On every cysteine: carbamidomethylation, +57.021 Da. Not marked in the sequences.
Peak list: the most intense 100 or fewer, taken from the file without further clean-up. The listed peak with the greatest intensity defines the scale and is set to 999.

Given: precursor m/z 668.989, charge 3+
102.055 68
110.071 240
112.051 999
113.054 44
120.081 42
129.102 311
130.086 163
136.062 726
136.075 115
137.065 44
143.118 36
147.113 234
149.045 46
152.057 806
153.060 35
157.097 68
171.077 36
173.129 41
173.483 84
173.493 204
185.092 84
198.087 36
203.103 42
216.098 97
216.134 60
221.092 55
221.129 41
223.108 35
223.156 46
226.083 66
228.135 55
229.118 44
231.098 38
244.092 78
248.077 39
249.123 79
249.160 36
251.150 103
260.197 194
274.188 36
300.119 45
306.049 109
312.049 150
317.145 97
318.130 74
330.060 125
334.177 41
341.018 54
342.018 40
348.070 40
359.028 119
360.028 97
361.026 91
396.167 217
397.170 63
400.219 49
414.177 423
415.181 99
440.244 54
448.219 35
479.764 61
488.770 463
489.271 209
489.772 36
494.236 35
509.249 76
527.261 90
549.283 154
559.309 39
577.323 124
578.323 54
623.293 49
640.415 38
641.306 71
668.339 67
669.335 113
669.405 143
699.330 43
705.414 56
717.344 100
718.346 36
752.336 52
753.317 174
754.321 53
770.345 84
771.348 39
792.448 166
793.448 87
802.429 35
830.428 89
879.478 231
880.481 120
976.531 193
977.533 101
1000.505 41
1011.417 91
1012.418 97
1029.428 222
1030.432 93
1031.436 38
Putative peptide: EFHLNESGDPSSKSTEIK - 99%
Modified residues: none | Share of listed intensity explained: 48% | Protein: Protein SET (SET, Q01105) | Protein positions: 155-172 | Protein's organism: Homo sapiens
Identified fragments: 488.77 is y9++; 414.18 is b3+; 129.10 is y1-H2O+; 110.07 is immonium H; 147.11 is y1+; 879.48 is y8+; 1029.43 is b9+; 396.17 is b3-H2O+; 489.27 is y9++ isotope; 260.20 is y2+; 976.53 is y9+; 753.32 is b6-NH3+; 792.45 is y7+; 130.09 is y1-NH3+; 577.32 is y5+; 880.48 is y8+ isotope; 977.53 is y9+ isotope; 415.18 is b3+ isotope; 1012.42 is b9-H2O+ isotope; 1030.43 is b9+ isotope; 1011.42 is b9-H2O+; 527.26 is b4+; 793.45 is y7+ isotope; 770.35 is b6+; 249.12 is a2+; 509.25 is b4-H2O+; 318.13 is internal STE; 641.31 is b5+; 102.06 is a1+; 397.17 is b3-H2O+ isotope; 479.76 is y9-H2O++; 705.41 is y6+; 578.32 is y5+ isotope; 440.24 is y8++; 754.32 is b6-NH3+ isotope; 752.34 is b6-H2O+; 623.29 is b5-H2O+; 400.22 is internal PSSK; 300.12 is internal DPS; 120.08 is immonium F; 559.31 is y5-H2O+; 771.35 is b6+ isotope; 1031.44 is b9+ 2nd isotope; 489.77 is y9++ 2nd isotope; 494.24 is internal HLNE

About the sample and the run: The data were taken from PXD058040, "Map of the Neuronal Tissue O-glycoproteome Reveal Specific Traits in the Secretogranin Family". The sample originates from Homo sapiens. Conditions of this sample: strain: SH-SY5Y; material: conditioned culture medium (secretome); genotype: wild type; medium: serum-free RPMI. Proteins were digested with trypsin. Setup: Orbitrap Fusion, HCD.